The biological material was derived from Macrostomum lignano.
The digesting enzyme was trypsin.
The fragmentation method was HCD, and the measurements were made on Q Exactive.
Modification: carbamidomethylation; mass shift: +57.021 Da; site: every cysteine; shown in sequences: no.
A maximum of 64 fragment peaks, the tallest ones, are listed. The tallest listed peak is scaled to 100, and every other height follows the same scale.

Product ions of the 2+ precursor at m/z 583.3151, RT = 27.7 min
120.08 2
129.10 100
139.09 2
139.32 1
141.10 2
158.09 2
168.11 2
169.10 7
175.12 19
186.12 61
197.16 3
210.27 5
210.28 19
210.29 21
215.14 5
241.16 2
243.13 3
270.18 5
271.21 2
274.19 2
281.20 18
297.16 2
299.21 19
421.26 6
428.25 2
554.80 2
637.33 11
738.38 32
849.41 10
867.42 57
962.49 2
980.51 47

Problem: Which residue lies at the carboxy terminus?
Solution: Arginine, written R.

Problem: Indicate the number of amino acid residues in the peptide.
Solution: Residues: 10.

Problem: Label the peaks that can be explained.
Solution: 120.08 (immonium F); 158.09 (y1-NH3); 168.11 (b2-H2O); 169.10 (b2-NH3); 175.12 (y1); 186.12 (b2); 215.14 (internal-IE-CO); 243.13 (internal-IE); 271.21 (a3); 274.19 (y2); 281.20 (b3-H2O); 299.21 (b3); 421.26 (y3); 428.25 (b4); 554.80 (y9++); 637.33 (y5); 738.38 (y6); 849.41 (y7-H2O); 867.42 (y7); 962.49 (y8-H2O); 980.51 (y8)

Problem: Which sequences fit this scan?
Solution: GKIETSEFVR - 99%

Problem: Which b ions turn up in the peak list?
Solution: b2, b3 and b4.

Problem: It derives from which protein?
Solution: EF-hand domain-containing protein (A0A1I8HID1), residues 55 to 64 (not unique: other genes encoding it, 3).

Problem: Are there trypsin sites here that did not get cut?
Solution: Yes: after K2 (1 in all).

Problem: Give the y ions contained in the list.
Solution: y1, y2, y3, y5, y6, y7, y8 and y9.